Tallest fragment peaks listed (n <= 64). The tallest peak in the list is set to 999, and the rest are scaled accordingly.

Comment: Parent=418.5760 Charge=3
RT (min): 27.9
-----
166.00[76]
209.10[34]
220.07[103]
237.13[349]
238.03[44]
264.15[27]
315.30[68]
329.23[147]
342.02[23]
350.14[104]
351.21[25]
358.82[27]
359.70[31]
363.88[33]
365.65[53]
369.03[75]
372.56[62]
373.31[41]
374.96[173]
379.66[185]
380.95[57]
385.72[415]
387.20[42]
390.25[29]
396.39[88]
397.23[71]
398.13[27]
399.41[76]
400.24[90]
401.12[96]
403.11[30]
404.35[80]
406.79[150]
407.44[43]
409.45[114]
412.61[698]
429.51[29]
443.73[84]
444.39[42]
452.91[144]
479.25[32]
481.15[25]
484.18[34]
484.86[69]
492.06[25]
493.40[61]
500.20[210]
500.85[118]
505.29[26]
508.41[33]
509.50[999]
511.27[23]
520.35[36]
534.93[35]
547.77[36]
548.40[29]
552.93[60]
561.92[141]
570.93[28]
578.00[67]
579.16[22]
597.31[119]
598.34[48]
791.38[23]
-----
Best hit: VHLIGHSLGAHL
Probability correct: 0.99
Alternatives: none in contention
PTMs: none
Monoisotopic mass: 1252.7040 Da
Error: +1.7 ppm
Intensity explained: 63%
Bonds covered: 7 of 11
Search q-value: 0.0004
Order taken from the database: S7-H11
Assignments:
| m/z | ion |
|---|---|
| 209.10 | a2 |
| 220.07 | b6(3+) or b2-17 |
| 237.13 | b2 |
| 329.23 | b6(2+) |
| 350.14 | b3 |
| 351.21 | b3 M+1 |
| 374.96 | b11(3+) |
| 385.72 | y11(3+) |
| 396.39 | y8(2+) |
| 412.61 | precursor-18(3+) |
| 443.73 | y9-18(2+) |
| 452.91 | y9(2+) |
| 500.20 | y10-18(2+) |
| 509.50 | y10(2+) |
| 520.35 | b5 |
| 561.92 | b11(2+) |
| 578.00 | y11(2+) |
| 597.31 | y6 |
| 598.34 | y6 M+1 |
| 791.38 | y8 |

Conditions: Experimental condition: run type: standard; material: synthetic tryptic peptide pool. These are CID spectra acquired on Orbitrap Fusion ETD. Fragment m/z values are accurate only to about 0.5. Source: synthetic peptides.